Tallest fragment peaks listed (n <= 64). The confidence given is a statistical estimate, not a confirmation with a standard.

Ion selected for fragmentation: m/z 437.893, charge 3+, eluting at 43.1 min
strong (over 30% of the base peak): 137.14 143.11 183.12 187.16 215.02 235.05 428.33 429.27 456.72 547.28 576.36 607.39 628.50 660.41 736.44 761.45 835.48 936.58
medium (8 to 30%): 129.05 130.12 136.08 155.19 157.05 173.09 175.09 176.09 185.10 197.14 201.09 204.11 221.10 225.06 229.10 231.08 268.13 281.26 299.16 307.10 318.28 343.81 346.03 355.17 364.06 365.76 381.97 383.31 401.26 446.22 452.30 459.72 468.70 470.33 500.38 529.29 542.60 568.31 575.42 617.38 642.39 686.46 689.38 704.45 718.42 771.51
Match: LDFTVEHDSLK(+8)
Confidence in the match: 99%
PTMs: a heavy SILAC label on K11
Elemental formula: C52[13C]6H90N12[15N]2O20
Share of listed intensity explained: 25%
Bonds covered: 9 of 10
Explained peaks: y1 +K(+8) (155.19) | y2 +L (268.13) | y3 +S (355.17) | y4 +D (470.33) | y5 +H (607.39) | y6 +E (736.44) | y7 +V (835.48) | y8 +T (936.58) | y9^2 +F (542.60) | b2 +LD (229.10) | b5 +FTV (576.36) | y1-18 (137.14) | y4-18 (452.30) | y6-18 (718.42) | a2 (201.09)

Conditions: Derived from Homo sapiens. Conditions of this sample: strain: HEK293 Flp-In T-REx; material: whole cell lysate; medium: SILAC DMEM high glucose with 10% dialyzed FBS; time: 72 h after siRNA transfection; silac mix: TRABD siRNA versus non-targeting siRNA. The enzyme used for digestion was trypsin. Instrument and fragmentation method: Orbitrap Ascend, HCD. MS2 resolution: low (0.5 m/z tolerance).